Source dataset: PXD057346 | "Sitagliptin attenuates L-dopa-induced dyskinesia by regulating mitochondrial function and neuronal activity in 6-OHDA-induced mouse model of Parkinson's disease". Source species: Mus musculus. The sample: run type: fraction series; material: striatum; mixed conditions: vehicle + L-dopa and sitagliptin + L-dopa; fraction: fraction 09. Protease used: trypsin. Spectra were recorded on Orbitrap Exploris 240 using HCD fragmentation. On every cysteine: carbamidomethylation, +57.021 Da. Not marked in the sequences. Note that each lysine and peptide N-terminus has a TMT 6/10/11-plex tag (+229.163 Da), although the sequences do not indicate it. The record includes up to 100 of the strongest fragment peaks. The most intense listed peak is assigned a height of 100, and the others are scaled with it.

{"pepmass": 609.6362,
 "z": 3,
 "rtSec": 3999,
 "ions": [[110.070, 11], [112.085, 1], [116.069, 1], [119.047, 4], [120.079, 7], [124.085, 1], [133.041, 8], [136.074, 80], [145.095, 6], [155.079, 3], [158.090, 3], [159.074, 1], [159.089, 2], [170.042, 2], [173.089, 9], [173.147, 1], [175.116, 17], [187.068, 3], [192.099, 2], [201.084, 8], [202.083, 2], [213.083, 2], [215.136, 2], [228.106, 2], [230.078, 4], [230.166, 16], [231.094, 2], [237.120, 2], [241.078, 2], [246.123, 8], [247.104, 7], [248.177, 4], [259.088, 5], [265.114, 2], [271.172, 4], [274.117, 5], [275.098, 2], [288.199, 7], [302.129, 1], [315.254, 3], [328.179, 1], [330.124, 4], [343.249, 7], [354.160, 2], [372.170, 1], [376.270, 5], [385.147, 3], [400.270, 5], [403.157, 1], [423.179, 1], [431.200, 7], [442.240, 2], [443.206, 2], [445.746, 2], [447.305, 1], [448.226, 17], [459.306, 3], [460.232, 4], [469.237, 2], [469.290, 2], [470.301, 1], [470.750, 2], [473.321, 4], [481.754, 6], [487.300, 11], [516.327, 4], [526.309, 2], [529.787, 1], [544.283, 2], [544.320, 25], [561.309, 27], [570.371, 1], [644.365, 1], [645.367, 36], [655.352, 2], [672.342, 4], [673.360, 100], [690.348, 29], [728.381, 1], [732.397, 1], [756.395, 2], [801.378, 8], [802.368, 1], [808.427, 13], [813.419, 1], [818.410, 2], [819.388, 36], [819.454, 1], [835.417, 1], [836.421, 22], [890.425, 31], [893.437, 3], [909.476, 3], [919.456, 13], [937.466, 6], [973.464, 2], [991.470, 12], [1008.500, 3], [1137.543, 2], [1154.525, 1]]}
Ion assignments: 175.116 = y_1+ +R | 288.199 = y_2+ +I | 448.226 = y_3+ +C | 561.309 = y_4+ +L | 690.348 = y_5+ +E | 819.388 = y_6+ +E | 890.425 = y_7+ +A | 991.470 = y_8+ +T | 1154.525 = y_9+ +Y | 343.249 = b_1+ +L | 400.270 = b_2+ +G | 487.300 = b_3+ +S | 544.320 = b_4+ +G | 673.360 = b_5+ +E | 836.421 = b_6+ +Y | 937.466 = b_7+ +T | 1008.500 = b_8+ +A | 1137.543 = b_9+ +E | 158.090 = y_1-NH3+ | 271.172 = y_2-NH3+ | 431.200 = y_3-NH3+ | 544.283 = y_4-NH3+ | 672.342 = y_5-H2O+ | 801.378 = y_6-H2O+ | 802.368 = y_6-NH3+ | 973.464 = y_8-H2O+ | 469.290 = b_3-H2O+ | 526.309 = b_4-H2O+ | 655.352 = b_5-H2O+ | 818.410 = b_6-H2O+ | 919.456 = b_7-H2O+ | 315.254 = a_1+ | 459.306 = a_3+ | 516.327 = a_4+ | 645.367 = a_5+ | 808.427 = a_6+ | 909.476 = a_7+ | 145.095 = TA-CO internal | 155.079 = TA-H2O internal | 159.074 = GE-CO internal | 173.089 = TA internal | 187.068 = GE internal | 201.084 = AE internal | 231.094 = EE-CO internal | 237.120 = YT-CO internal | 241.078 = EE-H2O internal | 246.123 = LC-CO internal | 247.104 = YT-H2O internal | 259.088 = EE internal | 265.114 = YT internal | 274.117 = LC internal | 302.129 = TAE internal | 330.124 = AEE internal | 354.160 = EEL-H2O internal | 372.170 = EEL internal | 385.147 = ELC-H2O internal | 403.157 = ELC internal | 443.206 = AEEL internal | 112.085 = Imm-R-NH3 | 133.041 = Imm-C(cam) | 136.074 = Imm-Y | 230.166 = whole tag
Leading candidate: LGSGEYTAEELCIR
Probability: 0.99
Elemental formula: C75[13C]4H128N19[15N]O27S; Mass error: -11.8 ppm; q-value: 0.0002; Neutral mass: 1825.887 Da